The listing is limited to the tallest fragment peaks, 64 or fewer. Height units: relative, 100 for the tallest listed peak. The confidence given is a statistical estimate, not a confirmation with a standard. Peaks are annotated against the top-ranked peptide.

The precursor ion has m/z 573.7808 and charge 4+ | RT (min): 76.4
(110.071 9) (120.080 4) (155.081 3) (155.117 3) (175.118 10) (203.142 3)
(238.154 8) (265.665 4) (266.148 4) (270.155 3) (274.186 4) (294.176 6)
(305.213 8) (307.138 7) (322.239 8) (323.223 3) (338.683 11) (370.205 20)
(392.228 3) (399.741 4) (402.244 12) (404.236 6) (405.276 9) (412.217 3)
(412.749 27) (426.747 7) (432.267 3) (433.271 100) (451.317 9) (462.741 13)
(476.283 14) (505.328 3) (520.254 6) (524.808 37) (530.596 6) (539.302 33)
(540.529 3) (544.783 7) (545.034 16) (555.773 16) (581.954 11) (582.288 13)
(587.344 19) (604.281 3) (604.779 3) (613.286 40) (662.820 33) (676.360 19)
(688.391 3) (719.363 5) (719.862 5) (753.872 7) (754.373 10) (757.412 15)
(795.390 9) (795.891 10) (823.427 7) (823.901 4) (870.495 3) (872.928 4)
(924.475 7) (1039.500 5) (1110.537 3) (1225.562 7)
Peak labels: 175.118 (y1) | 274.186 (y2) | 402.244 (y3) | 539.302 (y4) | 270.155 (y4^2) | 676.360 (y5) | 338.683 (y5^2) | 823.427 (y6) | 412.217 (y6^2) | 924.475 (y7) | 462.741 (y7^2) | 1039.500 (y8) | 520.254 (y8^2) | 1110.537 (y9) | 555.773 (y9^2) | 1225.562 (y10) | 613.286 (y10^2) | 662.820 (y11^2) | 719.363 (y12^2) | 433.271 (b1) | 587.344 (b3) | 688.391 (b4) | 604.281 (y10-H2O^2) | 604.779 (y10-NH3^2) | 753.872 (y13-H3PO4^2) | 757.412 (b5-H3PO4) | 870.495 (b6-H3PO4) | 405.276 (a1) | 155.081 (internal PG) | 110.071 (imm(H)) | 120.080 (imm(F)) | 305.213 (whole tag) | 719.862 (y12^2+i) | 754.373 (y13-H3PO4^2+i)
Possible peptides:
#1 [+304.2071]-QPGTS[+79.9663]LVDADTFHHQVR (0.98)
Modified residues: a TMTpro tag on the N-terminus and phosphorylation on S5; Error: -3.5 ppm; Measured neutral mass: 2291.094 Da

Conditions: Experimental condition: fraction: 6. Digestion protease: trypsin. Acquired with HCD fragmentation.